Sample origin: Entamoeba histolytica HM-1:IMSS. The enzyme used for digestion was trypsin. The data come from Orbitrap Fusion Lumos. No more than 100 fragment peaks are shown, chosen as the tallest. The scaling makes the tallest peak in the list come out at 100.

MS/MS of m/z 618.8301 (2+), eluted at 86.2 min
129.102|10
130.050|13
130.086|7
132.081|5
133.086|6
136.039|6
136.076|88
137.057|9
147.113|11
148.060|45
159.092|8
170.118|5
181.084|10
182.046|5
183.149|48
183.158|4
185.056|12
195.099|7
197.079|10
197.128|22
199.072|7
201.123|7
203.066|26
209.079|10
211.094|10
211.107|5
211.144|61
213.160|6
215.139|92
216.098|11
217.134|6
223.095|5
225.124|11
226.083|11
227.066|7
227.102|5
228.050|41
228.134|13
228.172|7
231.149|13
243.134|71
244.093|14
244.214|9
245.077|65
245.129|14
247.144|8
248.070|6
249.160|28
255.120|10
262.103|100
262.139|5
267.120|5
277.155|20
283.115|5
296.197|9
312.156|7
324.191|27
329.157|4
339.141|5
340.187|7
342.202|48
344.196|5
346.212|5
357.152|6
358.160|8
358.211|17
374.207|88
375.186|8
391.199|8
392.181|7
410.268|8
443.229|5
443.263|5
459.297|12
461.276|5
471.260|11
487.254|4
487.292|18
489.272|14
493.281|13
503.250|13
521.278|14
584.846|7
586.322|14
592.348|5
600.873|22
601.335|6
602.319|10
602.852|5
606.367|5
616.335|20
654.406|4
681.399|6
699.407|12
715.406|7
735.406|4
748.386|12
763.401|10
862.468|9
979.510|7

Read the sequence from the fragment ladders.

The precursor at m/z 618.8301, charge 2+, has a neutral mass of 1235.646 Da.

Stepping through the y ions from the C-terminus, beginning from water plus a proton (19.018):
y1 148.060: +129.042 = E
y2 262.103: +114.043 = N
y3 375.186: +113.083 = L/I
y? 748.386: +373.200 = a gap, left open
Subtracting the last y ion from MH+: 488.27 = a gap, left open

Starting from a proton (1.007), the b series reads from the N-terminus:
b2 243.134: +242.127 = possibly E + L/I, or K + N (order not shown)
b3 342.202: +99.068 = V
b4 489.272: +147.070 = F
b5 586.322: +97.050 = P
b6 699.407: +113.085 = L/I
b7 862.468: +163.061 = Y
MH+ less water exceeds the last b ion by 356.17, corresponding to a gap, left open

Result: <gap 242.127>VFPLYLNE, incomplete where a mass is shown. Leu and Ile weigh the same, so both are written L.

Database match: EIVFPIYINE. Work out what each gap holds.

EI weighs 242.127, for the gap of 242.127.
The whole peptide comes to 1235.644 Da, against 1235.646 measured.

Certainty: 99%
Ions assigned: y1 148.060 | y2 262.103 | y3 375.186 | y6 748.386 | b2 243.134 | b3 342.202 | b4 489.272 | b5 586.322 | b6 699.407 | b7 862.468 | y1-H2O 130.050 | y2-H2O 244.093 | y2-NH3 245.077 | y3-NH3 358.160 | b2-H2O 225.124 | b3-H2O 324.191 | b4-H2O 471.260 | b6-H2O 681.399 | a2 215.139 | a4 461.276 | internal-PI-CO 183.149 | internal-PI 211.144 | internal-IV 213.160 | internal-FP-CO 217.134 | internal-IN 228.134 | internal-FP 245.129 | internal-VF 247.144 | internal-IY-CO 249.160 | internal-IY 277.155 | internal-VFP 344.196 | internal-FPI 358.211 | internal-PIY 374.207 | internal-YIN 391.199 | internal-PIYI 487.292 | internal-FPIY 521.278 | internal-PIYIN 601.335 | imm Y 136.076